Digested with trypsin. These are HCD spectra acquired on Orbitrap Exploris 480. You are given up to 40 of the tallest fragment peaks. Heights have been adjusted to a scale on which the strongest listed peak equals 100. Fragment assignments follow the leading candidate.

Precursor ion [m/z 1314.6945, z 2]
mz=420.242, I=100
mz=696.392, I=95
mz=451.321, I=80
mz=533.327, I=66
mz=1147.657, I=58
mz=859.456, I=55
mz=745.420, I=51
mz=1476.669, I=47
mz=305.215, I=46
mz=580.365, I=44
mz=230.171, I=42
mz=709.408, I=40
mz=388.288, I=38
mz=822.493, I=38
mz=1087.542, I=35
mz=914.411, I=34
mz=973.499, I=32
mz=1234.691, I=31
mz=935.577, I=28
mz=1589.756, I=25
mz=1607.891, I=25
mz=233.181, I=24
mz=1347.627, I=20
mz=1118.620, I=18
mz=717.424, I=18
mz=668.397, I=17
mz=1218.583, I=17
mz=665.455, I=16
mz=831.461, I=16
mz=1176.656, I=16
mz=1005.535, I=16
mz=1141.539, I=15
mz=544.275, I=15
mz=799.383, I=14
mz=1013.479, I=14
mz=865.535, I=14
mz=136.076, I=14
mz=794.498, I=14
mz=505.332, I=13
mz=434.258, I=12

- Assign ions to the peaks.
  451.32,y1
305.22,whole tag
914.41,b5
665.46,y3
1141.54,b7
799.38,b4
1013.48,b6
865.54,y5
136.08,immonium Y
794.50,y4
434.26,b1

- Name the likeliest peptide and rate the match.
  [TMTpro]-ESYDDVQQSFFLAETLK[TMTpro]
ID confidence: almost certain, 99%

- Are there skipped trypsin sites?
  Count: 0.

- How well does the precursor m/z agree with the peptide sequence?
  Taking 1314.6881 as the calculated m/z, the error equals +4.9 ppm.